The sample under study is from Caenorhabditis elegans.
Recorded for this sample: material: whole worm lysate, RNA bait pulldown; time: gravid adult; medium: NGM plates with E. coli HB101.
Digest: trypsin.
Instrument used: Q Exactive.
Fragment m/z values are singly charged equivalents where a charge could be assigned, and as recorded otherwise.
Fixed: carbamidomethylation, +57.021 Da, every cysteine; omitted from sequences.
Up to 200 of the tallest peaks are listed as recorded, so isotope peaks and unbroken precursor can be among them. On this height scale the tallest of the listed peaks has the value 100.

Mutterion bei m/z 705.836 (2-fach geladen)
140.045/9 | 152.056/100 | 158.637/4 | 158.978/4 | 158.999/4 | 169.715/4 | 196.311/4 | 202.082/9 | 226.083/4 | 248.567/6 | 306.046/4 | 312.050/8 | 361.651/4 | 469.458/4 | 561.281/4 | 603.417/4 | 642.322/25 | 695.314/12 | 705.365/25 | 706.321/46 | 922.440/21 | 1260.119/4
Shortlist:
1. NSSSINISFDNGR 0.90
Elemental formula: C57H91N19O23; Backbone bonds with an ion: 3 of 12; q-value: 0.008; Source protein: Cytosolic carboxypeptidase 1 (ccpp-1, O76373); Residues: 400-412; Observed mass: 1409.657 Da; Residues whose order the peaks leave open: N1-S2, S3-I5, N6-I7, S8-R13
Peak labels: b2 202.082 | y6 695.314 | y8 922.440